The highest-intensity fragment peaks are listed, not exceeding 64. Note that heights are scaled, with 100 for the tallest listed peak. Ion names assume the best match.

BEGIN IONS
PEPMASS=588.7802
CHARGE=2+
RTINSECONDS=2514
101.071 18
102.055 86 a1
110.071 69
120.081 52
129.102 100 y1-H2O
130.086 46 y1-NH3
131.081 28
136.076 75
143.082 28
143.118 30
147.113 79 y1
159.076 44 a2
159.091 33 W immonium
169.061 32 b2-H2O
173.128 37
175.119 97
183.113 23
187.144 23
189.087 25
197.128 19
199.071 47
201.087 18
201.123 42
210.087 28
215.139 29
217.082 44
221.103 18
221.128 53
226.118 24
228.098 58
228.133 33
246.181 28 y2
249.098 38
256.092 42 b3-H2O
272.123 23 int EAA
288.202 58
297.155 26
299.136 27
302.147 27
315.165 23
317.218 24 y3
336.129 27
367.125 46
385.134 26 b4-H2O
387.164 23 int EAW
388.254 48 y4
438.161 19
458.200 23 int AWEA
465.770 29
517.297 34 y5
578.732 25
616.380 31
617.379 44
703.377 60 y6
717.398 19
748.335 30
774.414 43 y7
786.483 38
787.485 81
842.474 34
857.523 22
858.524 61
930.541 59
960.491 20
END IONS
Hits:
#1 EGSEAWEAAVK, confident, 98%
PTMs: none | Calculated mass: 1175.5459 Da | Mass error: -0.0 ppm | Intensity explained: 32% | Bonds covered: 7 of 10 | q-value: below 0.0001 | Taxon: Drosophila melanogaster | Residues the ladder does not order: E1-E4

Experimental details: The sample originates from Drosophila melanogaster. Digestion was done with trypsin. Instrument and fragmentation method: Q Exactive, HCD.